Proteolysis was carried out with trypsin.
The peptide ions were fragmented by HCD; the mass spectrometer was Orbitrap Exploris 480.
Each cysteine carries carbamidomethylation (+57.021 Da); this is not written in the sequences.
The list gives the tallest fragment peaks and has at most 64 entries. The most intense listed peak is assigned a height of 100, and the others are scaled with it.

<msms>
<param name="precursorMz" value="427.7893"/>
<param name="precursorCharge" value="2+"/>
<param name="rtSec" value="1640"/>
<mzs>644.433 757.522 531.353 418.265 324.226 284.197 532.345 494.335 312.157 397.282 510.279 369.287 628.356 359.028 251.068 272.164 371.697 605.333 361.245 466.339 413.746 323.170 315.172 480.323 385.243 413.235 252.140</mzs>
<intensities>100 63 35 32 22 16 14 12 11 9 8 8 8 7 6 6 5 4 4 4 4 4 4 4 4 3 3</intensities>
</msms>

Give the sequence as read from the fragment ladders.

The precursor m/z of 427.7893 at charge 2+ translates to a neutral mass of 853.564 Da.

y ions, from the C-terminus, starting at water plus a proton (19.018):
y? 361.245: +342.227 = a gap that this step does not resolve
y? 418.265: +57.020 = G
y? 531.353: +113.088 = L/I
y? 644.433: +113.080 = L/I
y? 757.522: +113.089 = L/I
From the final y ion to the full peptide (MH+): 97.05 = P

b-ion ladder, read starting at the N-terminus, from a single proton (1.007):
b? 324.226: +323.219 = a gap that this step does not resolve
b? 494.335: +170.109 = a gap consistent with A + V, or G + L/I
What is left from the last b ion to MH+ less water: 342.23 = a gap that this step does not resolve

Combined: PLLLG[342.227]. These steps give only the mass of each gap. L is written for L/I.

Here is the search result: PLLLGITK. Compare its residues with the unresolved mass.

- ITK: calculated 342.227, observed 342.227
Total: 853.564 Da calculated, 853.564 Da from the precursor.

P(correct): 99%
Annotated peaks: internal LLG 284.197, b3 324.226, y3 361.245, internal LGIT 385.243, internal LLLG 397.282, y4 418.265, a5 466.339, b5 494.335, y5 531.353, y6 644.433, y7 757.522